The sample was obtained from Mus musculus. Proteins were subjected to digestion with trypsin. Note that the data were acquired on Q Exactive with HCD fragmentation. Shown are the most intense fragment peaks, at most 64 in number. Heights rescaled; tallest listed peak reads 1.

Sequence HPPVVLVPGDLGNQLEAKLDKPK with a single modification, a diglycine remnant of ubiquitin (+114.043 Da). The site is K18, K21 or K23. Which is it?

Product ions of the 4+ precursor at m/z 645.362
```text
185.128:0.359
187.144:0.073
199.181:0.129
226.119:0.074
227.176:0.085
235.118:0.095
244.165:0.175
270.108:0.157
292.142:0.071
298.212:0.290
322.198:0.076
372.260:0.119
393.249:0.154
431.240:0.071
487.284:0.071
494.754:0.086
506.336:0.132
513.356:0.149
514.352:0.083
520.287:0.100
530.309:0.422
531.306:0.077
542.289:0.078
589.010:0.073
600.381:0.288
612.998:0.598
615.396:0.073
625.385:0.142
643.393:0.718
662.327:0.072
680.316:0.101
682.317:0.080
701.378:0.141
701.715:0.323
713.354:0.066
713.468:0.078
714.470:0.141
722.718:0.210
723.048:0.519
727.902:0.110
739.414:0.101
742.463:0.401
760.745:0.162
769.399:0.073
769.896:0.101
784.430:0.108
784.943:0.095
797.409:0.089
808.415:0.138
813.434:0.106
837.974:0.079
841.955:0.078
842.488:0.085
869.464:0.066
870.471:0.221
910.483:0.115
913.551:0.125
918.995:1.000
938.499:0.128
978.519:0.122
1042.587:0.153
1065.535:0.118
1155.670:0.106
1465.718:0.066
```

Ion(s) y3 at 372.260, y4 at 487.284 and y5 at 600.381: match for K18, no match for K21. It is K18, and not K23, that fits y2 at 244.165, y3 at 372.260 and y5 at 600.381. The peptide is HPPVVLVPGDLGNQLEAK[GG]LDKPK; the site is K18.

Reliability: firm
Assignments:
  235.118 b2
  244.165 y2
  270.108 internal-PGD
  322.198 b6 2+
  372.260 y3
  393.249 internal-PPVV
  431.240 b4
  487.284 y4
  506.336 internal-PPVVL
  530.309 b5
  600.381 y5
  612.998 y16 3+
  615.396 a6
  625.385 b6-H2O
  643.393 b6
  714.470 a7
  727.902 y12 2+
  742.463 b7
  841.955 y14 2+
  870.471 y15 2+
  910.483 y16-NH3 2+
  913.551 y7
  918.995 y16 2+
  1042.587 y8
  1155.670 y9